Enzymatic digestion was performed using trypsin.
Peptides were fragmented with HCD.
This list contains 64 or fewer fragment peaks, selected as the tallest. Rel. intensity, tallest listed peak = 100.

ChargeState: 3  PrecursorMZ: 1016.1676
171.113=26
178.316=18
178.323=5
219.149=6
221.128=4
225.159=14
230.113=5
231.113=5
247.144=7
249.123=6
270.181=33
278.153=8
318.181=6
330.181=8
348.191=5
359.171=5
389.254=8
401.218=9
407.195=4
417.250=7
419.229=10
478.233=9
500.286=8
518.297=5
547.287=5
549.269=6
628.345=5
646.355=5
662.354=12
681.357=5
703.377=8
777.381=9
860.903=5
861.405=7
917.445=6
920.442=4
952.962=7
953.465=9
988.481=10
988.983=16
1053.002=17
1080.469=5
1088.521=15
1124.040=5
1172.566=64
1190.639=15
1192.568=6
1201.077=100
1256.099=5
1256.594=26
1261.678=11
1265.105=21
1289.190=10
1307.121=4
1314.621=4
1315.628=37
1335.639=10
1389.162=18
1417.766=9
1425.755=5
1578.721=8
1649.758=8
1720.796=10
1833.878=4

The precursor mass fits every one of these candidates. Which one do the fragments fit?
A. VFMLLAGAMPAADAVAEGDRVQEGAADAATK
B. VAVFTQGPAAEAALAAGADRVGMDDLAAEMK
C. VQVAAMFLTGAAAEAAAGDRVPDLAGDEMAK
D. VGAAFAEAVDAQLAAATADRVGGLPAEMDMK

Answer: B
Matching the b and y ions to the spectrum gives 1 for A, 30 for B, 1 for C and 2 for D.

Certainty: very strong, 99%
Assignments:
ion	m/z
y25(2+)	1201.077
y24(2+)	1172.566
y27(2+)	1315.628
b3	270.181
b2	171.113
y26-NH3(2+)	1256.594
y26(2+)	1265.105
y28(2+)	1389.162
y21(2+)	1053.002
y20(2+) M+1	988.983
y22(2+)	1088.521
y6	662.354
y20(2+)	988.481
y17	1720.796
y12	1335.639
internal AVFT	419.229
y4	478.233
y19(2+) M+1	953.465
y7	777.381
y2	278.153
b7	703.377
b5-H2O	500.286
y16	1649.758
y15	1578.721
a4	389.254
internal VFT-H2O	330.181
internal VF	247.144
y19(2+)	952.962
b4	417.250
y17(2+) M+1	861.405
y25-NH3(2+)	1192.568
internal VF-CO	219.149
internal FT	249.123
y18(2+)	917.445
internal AVF	318.181
y5	549.269
b6-H2O	628.345
internal TQ	230.113
y26-H2O(2+)	1256.099
b5	518.297
internal VFT	348.191
y23(2+)	1124.040
y10	1080.469
b6	646.355
y17(2+)	860.903
internal FT-H2O	231.113
y27-NH3(2+)	1307.121
y3	407.195
y18	1833.878
internal FT-CO	221.128